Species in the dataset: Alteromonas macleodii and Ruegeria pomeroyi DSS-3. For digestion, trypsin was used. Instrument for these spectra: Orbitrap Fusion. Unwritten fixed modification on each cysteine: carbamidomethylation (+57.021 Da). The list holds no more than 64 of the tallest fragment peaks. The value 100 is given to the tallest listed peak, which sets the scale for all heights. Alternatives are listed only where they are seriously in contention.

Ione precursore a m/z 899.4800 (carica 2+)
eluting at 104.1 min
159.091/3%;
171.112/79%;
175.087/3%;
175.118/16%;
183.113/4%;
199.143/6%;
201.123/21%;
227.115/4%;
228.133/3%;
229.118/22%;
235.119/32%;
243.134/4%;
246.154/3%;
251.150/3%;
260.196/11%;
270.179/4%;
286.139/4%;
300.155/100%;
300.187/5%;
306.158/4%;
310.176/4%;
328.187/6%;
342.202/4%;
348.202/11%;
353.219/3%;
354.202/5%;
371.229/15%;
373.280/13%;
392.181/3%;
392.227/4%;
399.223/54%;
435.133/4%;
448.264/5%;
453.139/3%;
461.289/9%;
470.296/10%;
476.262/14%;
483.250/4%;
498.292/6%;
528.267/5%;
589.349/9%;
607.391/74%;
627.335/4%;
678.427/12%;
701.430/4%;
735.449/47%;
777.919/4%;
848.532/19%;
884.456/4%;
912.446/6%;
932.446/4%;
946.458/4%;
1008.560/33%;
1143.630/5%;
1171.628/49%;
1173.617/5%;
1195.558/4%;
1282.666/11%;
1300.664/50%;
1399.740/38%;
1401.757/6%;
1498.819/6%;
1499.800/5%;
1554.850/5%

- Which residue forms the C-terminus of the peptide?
  Lysine [K].

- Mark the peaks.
  m/z 260.20: y2 +LK
m/z 373.28: y3 +L
m/z 607.39: y5 +PH
m/z 678.43: y6 +A
m/z 735.45: y7 +G
m/z 848.53: y8 +I
m/z 1008.56: y9 +C
m/z 1171.63: y10 +Y
m/z 1300.66: y11 +E
m/z 1399.74: y12 +V
m/z 171.11: b2 +GL
m/z 300.16: b3 +E
m/z 399.22: b4 +V
m/z 498.29: b5 +V
m/z 627.34: b6 +E
m/z 1282.67: y11-H2O
m/z 371.23: a4
m/z 470.30: a5
m/z 199.14: int. VV
m/z 201.12: int. EV-CO
m/z 229.12: int. EV
m/z 235.12: int. PH
m/z 243.13: int. LE
m/z 251.15: int. HL
m/z 306.16: int. APH
m/z 310.18: int. EVV-H2O
m/z 328.19: int. EVV
m/z 342.20: int. LEV
m/z 348.20: int. PHL
m/z 392.18: int. VEY
m/z 435.13: int. EYC-H2O
m/z 453.14: int. EYC
m/z 461.29: int. PHLL

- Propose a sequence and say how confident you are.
  GLEVVEYCIGAPHLLK
Confidence: very strong, 99%
Other candidates: none close

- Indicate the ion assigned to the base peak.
  The ion observed at m/z 300.155 is b3. It represents the first 3 residues (GLE), charge 1+.